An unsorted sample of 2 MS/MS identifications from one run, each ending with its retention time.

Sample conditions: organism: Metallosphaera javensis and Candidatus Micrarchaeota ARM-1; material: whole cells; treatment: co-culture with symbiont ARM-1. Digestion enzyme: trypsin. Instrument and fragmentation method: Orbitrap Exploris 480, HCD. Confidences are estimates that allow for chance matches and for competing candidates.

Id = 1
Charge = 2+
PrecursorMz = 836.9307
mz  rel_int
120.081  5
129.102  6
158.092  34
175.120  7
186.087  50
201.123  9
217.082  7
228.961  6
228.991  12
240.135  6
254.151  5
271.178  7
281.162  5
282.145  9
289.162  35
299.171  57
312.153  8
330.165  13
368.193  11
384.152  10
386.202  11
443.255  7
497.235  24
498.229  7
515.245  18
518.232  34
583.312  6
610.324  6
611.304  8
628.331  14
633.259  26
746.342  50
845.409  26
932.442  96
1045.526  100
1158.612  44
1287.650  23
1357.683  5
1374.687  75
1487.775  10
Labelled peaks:
175.120,y(1) +R
289.162,y(2) +N
518.232,y(4) +ND
633.259,y(5) +N(+0.98)
746.342,y(6) +L
845.409,y(7) +V
932.442,y(8) +S
1045.526,y(9) +L
1158.612,y(10) +I
1287.650,y(11) +E
1374.687,y(12) +S
1487.775,y(13) +L
186.087,b(2) +NA
299.171,b(3) +L
386.202,b(4) +S
515.245,b(5) +E
628.331,b(6) +I
281.162,b(3)-H2O
282.145,b(3)-NH3
368.193,b(4)-H2O
497.235,b(5)-H2O
610.324,b(6)-H2O
611.304,b(6)-NH3
158.092,a(2)
271.178,a(3)
201.123,internal LS
217.082,internal SE
312.153,internal LSE-H2O
330.165,internal LSE
Peptide matches:
  NALSEILSVLN(+0.98)NDNR (confident, 98%)
tR = 77.2 min

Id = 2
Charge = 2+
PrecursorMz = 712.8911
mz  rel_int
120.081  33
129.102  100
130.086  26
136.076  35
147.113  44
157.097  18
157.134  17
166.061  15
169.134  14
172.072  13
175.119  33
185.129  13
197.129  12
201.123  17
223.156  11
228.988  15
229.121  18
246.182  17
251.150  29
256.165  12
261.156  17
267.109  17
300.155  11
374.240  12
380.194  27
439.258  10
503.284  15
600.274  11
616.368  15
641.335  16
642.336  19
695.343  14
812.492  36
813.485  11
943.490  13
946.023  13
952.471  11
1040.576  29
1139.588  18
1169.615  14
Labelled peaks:
147.113,y(1) +K
261.156,y(2) +N
374.240,y(3) +I
503.284,y(4) +Q(+0.98)
616.368,y(5) +L
812.492,y(7) +PV
1040.576,y(9) +NN
1169.615,y(10) +E
157.097,b(2) +GV
256.165,b(3) +V
130.086,y(1)-NH3
129.102,a(2)
169.134,internal PV-CO
197.129,internal PV
201.123,internal VE-CO
229.121,internal VE
439.258,internal PVLQ(+0.98)
Peptide matches:
  GVVENNPVLQ(+0.98)INK (confident, 98%)
tR = 44.7 min